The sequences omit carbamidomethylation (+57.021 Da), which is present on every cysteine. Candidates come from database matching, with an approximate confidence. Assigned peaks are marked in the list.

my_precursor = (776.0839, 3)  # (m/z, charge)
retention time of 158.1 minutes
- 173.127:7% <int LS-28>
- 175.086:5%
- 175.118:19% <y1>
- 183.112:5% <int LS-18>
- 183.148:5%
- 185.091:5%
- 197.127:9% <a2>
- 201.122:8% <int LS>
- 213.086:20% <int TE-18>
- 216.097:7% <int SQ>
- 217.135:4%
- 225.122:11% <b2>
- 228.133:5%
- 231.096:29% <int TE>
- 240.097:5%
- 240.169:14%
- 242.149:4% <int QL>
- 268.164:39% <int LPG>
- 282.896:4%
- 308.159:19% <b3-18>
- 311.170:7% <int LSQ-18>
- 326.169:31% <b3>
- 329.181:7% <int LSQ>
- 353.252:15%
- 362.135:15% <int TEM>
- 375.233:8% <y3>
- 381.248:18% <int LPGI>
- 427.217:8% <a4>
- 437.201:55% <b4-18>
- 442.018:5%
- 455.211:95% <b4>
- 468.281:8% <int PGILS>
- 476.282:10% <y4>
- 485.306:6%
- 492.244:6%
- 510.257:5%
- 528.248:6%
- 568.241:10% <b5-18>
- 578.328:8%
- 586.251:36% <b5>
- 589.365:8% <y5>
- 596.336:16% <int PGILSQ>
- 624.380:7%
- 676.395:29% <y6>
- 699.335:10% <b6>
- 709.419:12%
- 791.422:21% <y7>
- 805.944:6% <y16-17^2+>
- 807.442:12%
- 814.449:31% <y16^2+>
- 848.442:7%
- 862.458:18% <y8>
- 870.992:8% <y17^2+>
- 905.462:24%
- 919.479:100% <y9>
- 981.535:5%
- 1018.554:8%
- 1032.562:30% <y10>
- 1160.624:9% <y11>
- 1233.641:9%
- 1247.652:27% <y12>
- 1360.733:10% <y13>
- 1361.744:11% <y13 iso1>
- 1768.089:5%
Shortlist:
  [Gln->pyro-Glu]-QLTEMLPGILSQLGADSLTSLR	near certain, 99%
Calculated mass: 2325.2250 Da
Precursor error: +2.1 ppm
Bond coverage: 17 of 21
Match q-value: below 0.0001
Source protein: Transcription factor BTF3 (LOC115571890, A0A671VBH4)
Species: Sparus aurata
Measured neutral mass: 2325.230 Da

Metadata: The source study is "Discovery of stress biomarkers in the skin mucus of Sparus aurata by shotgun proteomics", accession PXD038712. The biological source of the sample is Sparus aurata. Conditions of this sample: material: skin mucus; treatment: hypoxia. The proteins underwent trypsin digestion. Data acquired on Q Exactive.